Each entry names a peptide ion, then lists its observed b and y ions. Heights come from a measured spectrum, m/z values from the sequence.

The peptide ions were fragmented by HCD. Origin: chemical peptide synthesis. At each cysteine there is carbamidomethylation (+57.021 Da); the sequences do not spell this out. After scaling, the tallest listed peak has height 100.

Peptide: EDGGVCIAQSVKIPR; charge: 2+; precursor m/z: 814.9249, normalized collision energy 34
175.119 23 y1
245.077 3 b2
272.172 77 y2
359.120 18 b4
385.256 21 y3
449.777 4 y8^2
458.188 12 b5
506.319 4 y9^2
513.351 22 y4
586.334 12 y10^2
612.419 8 y5
618.219 6 b6
635.869 6 y11^2
679.343 3 b13^2
692.890 7 y13^2
699.451 39 y6
731.303 4 b7
802.340 4 b8
827.510 38 y7
898.547 100 y8
1011.631 40 y9
1171.662 79 y10
1270.730 6 y11
1384.773 6 y13

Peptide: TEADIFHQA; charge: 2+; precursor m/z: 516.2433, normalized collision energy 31
218.114 9 y2
231.098 100 b2
302.135 8 b3
308.166 1 y5^2
355.172 54 y3
417.162 8 b4
502.241 30 y4
615.325 16 y5
730.352 27 y6
801.389 77 y7
930.432 8 y8

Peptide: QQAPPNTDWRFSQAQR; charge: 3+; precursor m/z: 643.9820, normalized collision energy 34
175.119 30 y1
257.124 11 b2
328.162 6 b3
502.273 3 y4
539.781 100 y8^2
589.305 5 y5
597.786 6 b10^2
704.839 11 y11^2
736.374 10 y6
737.358 6 b7
753.366 59 y12^2
801.892 84 y13^2
837.411 45 y14^2
878.414 3 b15^2
901.440 7 y15^2
1078.554 5 y8

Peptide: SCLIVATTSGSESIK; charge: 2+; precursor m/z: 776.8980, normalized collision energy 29
147.113 35 y1
248.070 49 b2
260.197 31 y2
347.229 14 y3
361.154 93 b3
474.238 37 b4
573.307 14 b5
620.325 7 y6
644.344 4 b6
707.357 15 y7
733.382 15 y14^2
745.391 13 b7
808.405 20 y8
909.452 47 y9
980.490 75 y10
1079.558 100 y11
1192.642 26 y12
1305.726 6 y13

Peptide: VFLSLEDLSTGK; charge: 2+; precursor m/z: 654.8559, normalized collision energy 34
147.113 8 y1
204.134 15 y2
247.144 100 b2
305.182 22 y3
360.228 8 b3
392.214 38 y4
431.729 2 y8^2
447.260 3 b4
505.298 42 y5
620.325 28 y6
749.368 34 y7
804.414 1 b7
862.452 29 y8
949.484 91 y9
1062.568 65 y10
1209.636 11 y11